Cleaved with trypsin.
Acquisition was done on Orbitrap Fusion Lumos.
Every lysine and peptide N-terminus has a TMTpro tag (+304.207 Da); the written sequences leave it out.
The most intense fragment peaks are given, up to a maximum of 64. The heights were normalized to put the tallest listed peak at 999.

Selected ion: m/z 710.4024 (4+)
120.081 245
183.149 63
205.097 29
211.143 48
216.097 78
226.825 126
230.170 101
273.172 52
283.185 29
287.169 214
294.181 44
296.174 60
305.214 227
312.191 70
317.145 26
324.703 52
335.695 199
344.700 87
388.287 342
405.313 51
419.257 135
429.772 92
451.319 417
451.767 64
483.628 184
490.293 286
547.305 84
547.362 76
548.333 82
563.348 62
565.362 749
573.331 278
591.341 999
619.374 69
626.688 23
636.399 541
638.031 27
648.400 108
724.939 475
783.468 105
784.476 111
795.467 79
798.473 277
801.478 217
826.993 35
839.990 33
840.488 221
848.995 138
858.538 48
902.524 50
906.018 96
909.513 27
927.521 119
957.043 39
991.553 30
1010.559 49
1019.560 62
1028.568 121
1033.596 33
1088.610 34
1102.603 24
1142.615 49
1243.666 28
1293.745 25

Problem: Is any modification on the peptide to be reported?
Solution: Nope.

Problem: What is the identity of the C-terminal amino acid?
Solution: K (lysine).

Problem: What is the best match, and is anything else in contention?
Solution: NATPITNKFTNTSGFANK
Est. probability: 0.99

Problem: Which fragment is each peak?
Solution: 591.34 = b3 | 565.36 = y2 | 636.40 = y3 | 724.94 = b8(2+) | 451.32 = y1 | 490.29 = b2 | 573.33 = b3-H2O | 798.47 = b9(2+) | 120.08 = immonium F | 305.21 = tag ion | 840.49 = y5 | 801.48 = b5 | 849.00 = b10(2+) | 419.26 = b1 | 1028.57 = y7 | 927.52 = y6 | 648.40 = internal-TNK | 783.47 = y4 | 906.02 = b11(2+) | 548.33 = y2-NH3 | 795.47 = internal-TNKF | 216.10 = internal-TN | 312.19 = internal-TPI | 619.37 = y3-NH3 | 183.15 = internal-PI-CO | 563.35 = a3 | 1019.56 = y13(2+) | 902.52 = b6 | 1010.56 = y7-H2O | 1142.62 = y8 | 211.14 = internal-PI | 858.54 = internal-PITNK | 294.18 = internal-TPI-H2O | 839.99 = b10-H2O(2+) | 991.55 = b13-NH3(2+) | 205.10 = internal-GF | 283.19 = y2(2+) | 1243.67 = y9 | 909.51 = y6-H2O | 317.15 = internal-TNT

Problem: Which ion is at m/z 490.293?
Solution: That peak, m/z 490.293, is b2: the first 2 residues (NA), charge 1+.

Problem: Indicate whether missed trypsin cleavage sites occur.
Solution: Count: 1. Location: after K8.